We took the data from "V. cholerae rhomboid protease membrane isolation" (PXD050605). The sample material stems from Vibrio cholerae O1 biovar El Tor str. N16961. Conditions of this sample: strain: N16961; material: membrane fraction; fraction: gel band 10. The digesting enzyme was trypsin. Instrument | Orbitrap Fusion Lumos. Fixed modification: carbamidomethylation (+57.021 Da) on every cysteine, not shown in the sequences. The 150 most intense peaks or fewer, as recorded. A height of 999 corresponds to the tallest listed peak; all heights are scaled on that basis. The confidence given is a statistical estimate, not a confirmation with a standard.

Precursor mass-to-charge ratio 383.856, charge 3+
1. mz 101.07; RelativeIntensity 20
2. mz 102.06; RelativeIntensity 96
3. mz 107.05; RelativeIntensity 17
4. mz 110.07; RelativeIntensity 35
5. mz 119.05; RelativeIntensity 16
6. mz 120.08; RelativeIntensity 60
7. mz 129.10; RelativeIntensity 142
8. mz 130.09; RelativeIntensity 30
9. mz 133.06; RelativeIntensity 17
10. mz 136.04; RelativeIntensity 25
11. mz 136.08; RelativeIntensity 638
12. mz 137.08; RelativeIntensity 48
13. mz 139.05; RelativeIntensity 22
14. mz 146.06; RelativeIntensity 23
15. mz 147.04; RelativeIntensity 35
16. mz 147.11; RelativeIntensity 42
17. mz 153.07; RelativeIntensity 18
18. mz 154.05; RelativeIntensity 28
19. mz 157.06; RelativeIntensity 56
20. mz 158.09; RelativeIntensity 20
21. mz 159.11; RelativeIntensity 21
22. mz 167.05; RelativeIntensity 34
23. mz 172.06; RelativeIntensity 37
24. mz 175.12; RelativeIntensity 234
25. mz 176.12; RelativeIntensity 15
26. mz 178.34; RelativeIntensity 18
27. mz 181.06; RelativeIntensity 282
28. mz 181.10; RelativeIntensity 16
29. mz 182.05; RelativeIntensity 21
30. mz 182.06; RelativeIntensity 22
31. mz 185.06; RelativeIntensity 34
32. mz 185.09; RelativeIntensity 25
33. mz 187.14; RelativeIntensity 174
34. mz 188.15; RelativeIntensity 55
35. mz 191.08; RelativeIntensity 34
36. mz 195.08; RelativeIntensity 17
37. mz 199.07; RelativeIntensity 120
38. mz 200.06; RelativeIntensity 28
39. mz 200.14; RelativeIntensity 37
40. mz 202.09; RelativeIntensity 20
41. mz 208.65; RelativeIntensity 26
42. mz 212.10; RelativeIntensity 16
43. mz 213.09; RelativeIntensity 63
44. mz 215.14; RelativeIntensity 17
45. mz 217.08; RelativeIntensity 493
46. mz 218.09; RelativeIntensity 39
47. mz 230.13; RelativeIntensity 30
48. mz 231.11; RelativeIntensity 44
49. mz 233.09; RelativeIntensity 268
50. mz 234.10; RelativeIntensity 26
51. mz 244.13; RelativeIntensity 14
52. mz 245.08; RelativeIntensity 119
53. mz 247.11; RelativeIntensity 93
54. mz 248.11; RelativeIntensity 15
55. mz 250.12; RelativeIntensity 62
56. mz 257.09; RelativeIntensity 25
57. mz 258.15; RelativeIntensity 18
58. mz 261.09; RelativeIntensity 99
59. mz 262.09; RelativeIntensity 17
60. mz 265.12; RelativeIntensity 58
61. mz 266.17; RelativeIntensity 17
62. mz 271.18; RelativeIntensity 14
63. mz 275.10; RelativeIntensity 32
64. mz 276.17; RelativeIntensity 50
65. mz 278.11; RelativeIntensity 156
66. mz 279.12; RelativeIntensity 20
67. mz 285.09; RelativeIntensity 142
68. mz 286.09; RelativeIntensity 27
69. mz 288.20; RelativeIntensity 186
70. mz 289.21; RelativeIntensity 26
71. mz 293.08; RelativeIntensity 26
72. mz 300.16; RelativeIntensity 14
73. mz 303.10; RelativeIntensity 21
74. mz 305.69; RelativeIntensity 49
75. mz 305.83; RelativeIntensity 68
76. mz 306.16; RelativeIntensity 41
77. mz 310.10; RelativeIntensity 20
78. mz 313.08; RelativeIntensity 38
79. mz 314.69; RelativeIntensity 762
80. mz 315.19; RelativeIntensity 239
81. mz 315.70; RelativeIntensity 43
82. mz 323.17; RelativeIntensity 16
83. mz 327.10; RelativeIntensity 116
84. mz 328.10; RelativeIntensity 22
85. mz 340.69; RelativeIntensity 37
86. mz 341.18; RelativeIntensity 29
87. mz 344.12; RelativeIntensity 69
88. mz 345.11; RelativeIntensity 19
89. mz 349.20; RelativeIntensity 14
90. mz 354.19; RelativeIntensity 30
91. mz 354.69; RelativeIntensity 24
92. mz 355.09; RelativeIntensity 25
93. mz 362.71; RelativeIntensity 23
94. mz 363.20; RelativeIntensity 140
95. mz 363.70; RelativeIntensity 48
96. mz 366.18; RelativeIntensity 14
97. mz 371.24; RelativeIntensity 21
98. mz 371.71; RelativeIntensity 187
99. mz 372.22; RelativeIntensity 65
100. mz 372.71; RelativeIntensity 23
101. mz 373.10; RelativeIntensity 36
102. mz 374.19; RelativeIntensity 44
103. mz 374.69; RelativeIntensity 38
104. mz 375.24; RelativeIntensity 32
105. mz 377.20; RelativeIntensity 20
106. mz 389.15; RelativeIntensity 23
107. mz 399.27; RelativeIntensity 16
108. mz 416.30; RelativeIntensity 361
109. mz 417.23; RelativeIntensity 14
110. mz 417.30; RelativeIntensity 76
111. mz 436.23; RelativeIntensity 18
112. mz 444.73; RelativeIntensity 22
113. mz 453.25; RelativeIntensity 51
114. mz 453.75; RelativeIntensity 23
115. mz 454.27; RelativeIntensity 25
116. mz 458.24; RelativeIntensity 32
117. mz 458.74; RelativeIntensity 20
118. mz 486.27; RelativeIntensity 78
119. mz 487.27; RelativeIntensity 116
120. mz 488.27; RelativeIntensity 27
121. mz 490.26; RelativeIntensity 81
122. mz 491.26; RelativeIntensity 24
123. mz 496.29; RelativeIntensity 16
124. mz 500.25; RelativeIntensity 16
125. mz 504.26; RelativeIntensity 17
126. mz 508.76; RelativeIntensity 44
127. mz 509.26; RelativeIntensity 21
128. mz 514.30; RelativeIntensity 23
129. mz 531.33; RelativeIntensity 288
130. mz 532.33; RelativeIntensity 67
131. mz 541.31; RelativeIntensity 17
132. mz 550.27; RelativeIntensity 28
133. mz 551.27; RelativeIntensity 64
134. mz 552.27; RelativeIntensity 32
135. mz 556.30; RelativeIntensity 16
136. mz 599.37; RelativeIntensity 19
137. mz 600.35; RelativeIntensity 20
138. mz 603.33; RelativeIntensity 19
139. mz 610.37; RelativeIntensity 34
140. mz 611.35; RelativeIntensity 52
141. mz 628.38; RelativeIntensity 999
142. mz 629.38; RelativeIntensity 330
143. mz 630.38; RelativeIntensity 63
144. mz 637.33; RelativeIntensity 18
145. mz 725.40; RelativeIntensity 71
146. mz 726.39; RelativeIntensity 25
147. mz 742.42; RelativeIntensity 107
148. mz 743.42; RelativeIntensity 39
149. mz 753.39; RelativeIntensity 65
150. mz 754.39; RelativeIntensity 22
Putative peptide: DEYNPDKLR (prob. 99%)
Chemical formula: C49H76N14O18; Calculated monoisotopic mass: 1148.5462 Da; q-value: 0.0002; Species: Vibrio cholerae; Stretches of unproven order: D1-E2
Identified fragments: 175.12 y1 +R; 288.20 y2 +L; 416.30 y3 +K; 208.65 y3²⁺; 531.33 y4 +D; 266.17 y4²⁺; 628.38 y5 +P; 314.69 y5²⁺; 742.42 y6 +N; 371.71 y6²⁺; 453.25 y7²⁺ +Y; 245.08 b2 +DE; 158.09 y1-NH3; 271.18 y2-NH3; 399.27 y3-NH3; 200.14 y3-NH3²⁺; 514.30 y4-NH3; 610.37 y5-H2O; 611.35 y5-NH3; 305.69 y5-H2O²⁺; 725.40 y6-NH3; 362.71 y6-H2O²⁺; 363.20 y6-NH3²⁺; 444.73 y7-NH3²⁺; 508.76 y8-H2O²⁺; 217.08 a2; 185.09 int. PD-CO; 212.10 int. NP; 213.09 int. PD; 244.13 int. DK; 250.12 int. YN-CO; 278.11 int. YN; 341.18 int. PDK; 454.27 int. PDKL; 102.06 Imm-E; 136.08 Imm-Y; 137.08 Imm-Y 13C; 176.12 y1 13C; 218.09 a2 13C; 279.12 int. YN 13C; 289.21 y2 13C; 315.19 y5²⁺ 13C; 315.70 y5²⁺ 13C2; 363.70 y6-NH3²⁺ 13C; 372.22 y6²⁺ 13C; 372.71 y6²⁺ 13C2; 417.30 y3 13C; 453.75 y7²⁺ 13C; 509.26 y8-H2O²⁺ 13C; 532.33 y4 13C; 629.38 y5 13C; 630.38 y5 13C2; 743.42 y6 13C